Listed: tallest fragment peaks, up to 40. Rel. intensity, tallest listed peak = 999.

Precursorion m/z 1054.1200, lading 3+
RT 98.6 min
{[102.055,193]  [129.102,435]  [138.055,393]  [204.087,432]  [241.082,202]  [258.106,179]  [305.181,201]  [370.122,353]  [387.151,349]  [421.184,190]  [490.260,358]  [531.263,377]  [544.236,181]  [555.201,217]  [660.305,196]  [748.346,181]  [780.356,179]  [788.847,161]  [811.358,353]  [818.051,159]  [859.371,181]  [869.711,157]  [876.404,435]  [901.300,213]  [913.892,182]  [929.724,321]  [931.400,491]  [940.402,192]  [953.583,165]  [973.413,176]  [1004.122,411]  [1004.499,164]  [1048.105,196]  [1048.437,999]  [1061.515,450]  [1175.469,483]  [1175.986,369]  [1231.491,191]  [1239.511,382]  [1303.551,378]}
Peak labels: 305.181 y3 | 490.260 y5 | 748.346 y7 | 876.404 y8 | 1004.499 y9 | 1061.515 y10 | 531.263 y10++ | 660.305 y12++ | 788.847 y14++ | 1239.511 y21++ | 1303.551 y22++ | 241.082 b2 | 370.122 b3 | 555.201 b5 | 811.358 b7 | 940.402 b8 | 129.102 y1-H2O | 859.371 y8-NH3 | 973.413 y17-H2O++ | 1048.105 parent-H2O+++ | 1048.437 parent-NH3+++ | 258.106 int QE | 387.151 int QEE | 102.055 immonium E
Assignment: (pyro)-QEEGQKQEEQEEEQEEEGKQEEGQGTK
Match probability: 99%
PTMs: cyclisation to pyroglutamate on the N-terminus; Calculated monoisotopic mass: 3159.3236 Da; Precursor mass error: +4.6 ppm; Intensity explained: 62%; Cleavages seen: 14 of 26; Protein match: Acrosin-binding protein (ACRBP, Q8NEB7); Species: Homo sapiens

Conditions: Sample source (organism): Homo sapiens. Sample details: material: ejaculated spermatozoa. Cleaved with trypsin. Fragmented using HCD.